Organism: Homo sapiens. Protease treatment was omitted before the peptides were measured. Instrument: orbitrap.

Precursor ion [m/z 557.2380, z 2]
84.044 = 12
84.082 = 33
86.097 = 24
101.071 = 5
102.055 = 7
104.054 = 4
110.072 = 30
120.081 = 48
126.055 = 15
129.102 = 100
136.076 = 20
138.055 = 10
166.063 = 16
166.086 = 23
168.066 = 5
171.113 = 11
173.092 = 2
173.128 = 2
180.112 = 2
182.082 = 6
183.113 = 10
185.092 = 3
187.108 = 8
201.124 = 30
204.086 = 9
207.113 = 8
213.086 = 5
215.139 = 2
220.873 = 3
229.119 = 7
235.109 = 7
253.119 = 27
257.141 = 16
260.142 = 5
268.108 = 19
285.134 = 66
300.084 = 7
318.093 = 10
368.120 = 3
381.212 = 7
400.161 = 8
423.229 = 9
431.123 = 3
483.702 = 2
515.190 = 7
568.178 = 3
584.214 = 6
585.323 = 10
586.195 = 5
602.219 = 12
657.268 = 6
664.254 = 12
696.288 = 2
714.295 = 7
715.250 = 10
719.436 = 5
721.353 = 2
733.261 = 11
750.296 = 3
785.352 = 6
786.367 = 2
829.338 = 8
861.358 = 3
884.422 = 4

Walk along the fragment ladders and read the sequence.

Neutral precursor mass: 1112.461 Da, from m/z 557.2380 at charge 2+.

Here is the y series, read from the C-terminus and starting from water plus a proton (19.018):
y1 166.086: +147.068 = F
y2 253.119: +87.033 = S
y3 381.212: +128.093 = K
y? 829.338: +448.126 = a gap that this step does not resolve
Step from the last y ion to MH+: 284.13 = a gap that may be F + H (this step gives no order)

b series, reading in from the N-terminus, initial value a proton (1.007):
b2 285.134: +284.127 = a gap that may be F + H (this step gives no order)
b3 400.161: +115.027 = D
b4 515.190: +115.029 = D
b5 602.219: +87.029 = S
b6 733.261: +131.042 = M
b7 861.358: +128.097 = K
Taking water and the last b ion from MH+ leaves 234.10 = a gap that may be A + Y, or F + S, or H + P (this step gives no order)

That gives <284.127>DDSMKSF; these steps do not settle the rest.

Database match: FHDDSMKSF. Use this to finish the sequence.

284.127 Da is FH, whose residues add up to 284.127.
Total: 1112.460 Da calculated, 1112.461 Da from the precursor.

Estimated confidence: high, 99%
Identified fragments:
imm. K-NH3	84.082
imm. M	104.054
imm. H	110.072
imm. F	120.081
y1	166.086
y2-H2O	235.109
y2	253.119
a2	257.141
b2	285.134
DDS-H2O internal	300.084
DDS internal	318.093
HDD internal	368.120
y3	381.212
b3	400.161
y8 2+	483.702
b4	515.190
b5-H2O	584.214
b5	602.219
b6-H2O	715.250
b6	733.261
y7	829.338
b7	861.358